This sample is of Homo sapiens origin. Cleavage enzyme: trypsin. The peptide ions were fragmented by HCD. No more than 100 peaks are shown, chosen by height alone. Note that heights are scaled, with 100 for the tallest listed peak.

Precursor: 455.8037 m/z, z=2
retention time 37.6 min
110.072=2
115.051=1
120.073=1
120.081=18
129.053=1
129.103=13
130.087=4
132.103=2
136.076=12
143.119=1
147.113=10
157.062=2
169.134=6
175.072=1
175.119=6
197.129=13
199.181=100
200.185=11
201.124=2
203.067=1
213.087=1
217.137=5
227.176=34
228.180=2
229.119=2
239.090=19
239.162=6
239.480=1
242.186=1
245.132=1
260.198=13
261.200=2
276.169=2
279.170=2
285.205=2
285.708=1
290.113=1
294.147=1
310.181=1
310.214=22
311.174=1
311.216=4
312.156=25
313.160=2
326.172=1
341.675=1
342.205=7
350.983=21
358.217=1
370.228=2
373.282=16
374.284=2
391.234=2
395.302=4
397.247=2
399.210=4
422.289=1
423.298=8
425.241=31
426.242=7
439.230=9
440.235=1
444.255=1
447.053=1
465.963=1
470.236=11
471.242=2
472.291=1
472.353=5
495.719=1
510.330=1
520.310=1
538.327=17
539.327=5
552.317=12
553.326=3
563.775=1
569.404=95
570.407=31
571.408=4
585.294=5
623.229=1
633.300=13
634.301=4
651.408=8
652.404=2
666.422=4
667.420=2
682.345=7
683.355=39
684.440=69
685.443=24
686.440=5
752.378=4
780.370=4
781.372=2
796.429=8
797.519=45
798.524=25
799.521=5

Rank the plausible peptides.
ILN[+0.9840]PVIIK
Confidence: 99%

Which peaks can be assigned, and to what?
199.181 a2, 569.404 y5, 684.440 y6, 797.519 y7, 227.176 b2, 425.241 int. LN[+0.9840]PV, 570.407 y5 M+1, 312.156 int. N[+0.9840]PV, 798.524 y7 M+1, 685.443 y6 M+1, 310.214 int. PVI, 538.327 b5, 373.282 y3, 197.129 int. PV, 260.198 y2, 129.103 y1-18, 200.185 a2 M+1, 147.113 y1, 423.298 int. PVII, 651.408 b6, 342.205 b3, 426.242 int. LN[+0.9840]PV M+1, 169.134 int. PV-28, 799.521 y7 M+2, 686.440 y6 M+2, 539.327 b5 M+1, 472.353 y4, 130.087 y1-17, 571.408 y5 M+2, 311.216 int. PVI M+1, 201.124 int. LN[+0.9840]-28, 228.180 b2 M+1, 313.160 int. N[+0.9840]PV M+1, 374.284 y3 M+1, 261.200 y2 M+1, 285.205 y5^2+, 229.119 int. LN[+0.9840], 520.310 b5-18, 510.330 a5, 242.186 y2-18, 326.172 int. LN[+0.9840]P, 213.087 int. N[+0.9840]P, 285.708 y5^2+ M+1

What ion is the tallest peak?
The ion at m/z 199.181 is a2, corresponding to the first 2 residues (IL), charge 1+, minus CO.

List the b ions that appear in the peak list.
b2, b3, b5 and b6.

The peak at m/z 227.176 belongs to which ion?
Identity of m/z 227.176: b2 - the first 2 residues (IL), charge 1+.